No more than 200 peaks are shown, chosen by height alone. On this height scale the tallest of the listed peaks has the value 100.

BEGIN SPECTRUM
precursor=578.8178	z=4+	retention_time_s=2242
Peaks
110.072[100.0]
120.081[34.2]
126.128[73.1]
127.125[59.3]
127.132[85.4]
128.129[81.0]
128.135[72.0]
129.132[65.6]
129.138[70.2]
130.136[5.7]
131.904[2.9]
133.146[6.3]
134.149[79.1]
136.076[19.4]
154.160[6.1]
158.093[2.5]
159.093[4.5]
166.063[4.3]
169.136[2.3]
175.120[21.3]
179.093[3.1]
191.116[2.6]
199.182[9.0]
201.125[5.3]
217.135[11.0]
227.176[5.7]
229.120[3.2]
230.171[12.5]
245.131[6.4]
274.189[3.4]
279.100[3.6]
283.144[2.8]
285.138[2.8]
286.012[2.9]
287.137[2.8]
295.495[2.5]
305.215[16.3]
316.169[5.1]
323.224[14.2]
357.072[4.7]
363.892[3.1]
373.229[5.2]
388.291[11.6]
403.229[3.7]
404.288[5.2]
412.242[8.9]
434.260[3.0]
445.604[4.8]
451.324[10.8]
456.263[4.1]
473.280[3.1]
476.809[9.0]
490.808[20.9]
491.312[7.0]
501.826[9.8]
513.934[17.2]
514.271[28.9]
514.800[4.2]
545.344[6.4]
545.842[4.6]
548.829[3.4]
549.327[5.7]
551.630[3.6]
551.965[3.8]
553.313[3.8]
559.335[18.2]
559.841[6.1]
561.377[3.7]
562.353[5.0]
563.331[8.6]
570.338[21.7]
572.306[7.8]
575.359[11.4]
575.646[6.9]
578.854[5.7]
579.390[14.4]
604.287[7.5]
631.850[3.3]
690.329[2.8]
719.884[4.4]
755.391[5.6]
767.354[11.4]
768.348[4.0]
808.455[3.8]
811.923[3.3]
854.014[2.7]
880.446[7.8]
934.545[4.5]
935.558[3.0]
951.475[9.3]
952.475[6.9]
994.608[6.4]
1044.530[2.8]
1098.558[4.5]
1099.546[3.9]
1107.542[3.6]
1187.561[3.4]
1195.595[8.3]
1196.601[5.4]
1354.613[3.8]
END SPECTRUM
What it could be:
#1 (+304.21)-ENK(+304.21)HPFALYGWGER - secure, 99%
Mods: a TMTpro tag on the N-terminus and a TMTpro tag on K3; Molecular formula: C95[13C]14H160N24[15N]4O27; Calculated mass: 2311.2359 Da; Precursor error: +2.7 ppm; Share of listed intensity explained: 72%; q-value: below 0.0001; Protein: Centriole, cilia and spindle-associated protein (Ccsap, Q8QZT2); Protein positions: 161-174; Organism: Mus musculus; Neutral mass: 2311.242 Da; Order not fixed by the main ion series: N2-K3, G10-E13
Fragment annotation: 110.07 is immonium H, 127.13 is reporter, 128.13 is reporter, 134.15 is reporter, 126.13 is reporter, 128.14 is reporter, 129.14 is reporter, 129.13 is reporter, 127.13 is reporter, 120.08 is immonium F, 570.34 is b9+++, 175.12 is y1, 490.81 is b3++, 136.08 is immonium Y, 559.34 is b4++, 305.22 is intact tag, 767.35 is y6, 217.14 is PF-CO internal, 951.48 is y8, 1195.60 is y10, 880.45 is y7, 604.29 is y5, 491.31 is b3++ 13C, 952.48 is y8 13C, 245.13 is PF internal, 133.15 is reporter, 559.84 is b4++ 13C, 130.14 is reporter, 1196.60 is y10 13C, 373.23 is b4+++, 316.17 is PFA internal, 159.09 is immonium W, 1098.56 is y9, 434.26 is b1, 287.14 is y2-NH3, 158.09 is y1-NH3

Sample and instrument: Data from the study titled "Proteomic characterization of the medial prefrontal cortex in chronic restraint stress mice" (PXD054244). Organism(s): Mus musculus. Conditions of this sample: material: medial prefrontal cortex. Digested with trypsin. Spectra from Orbitrap Fusion Lumos.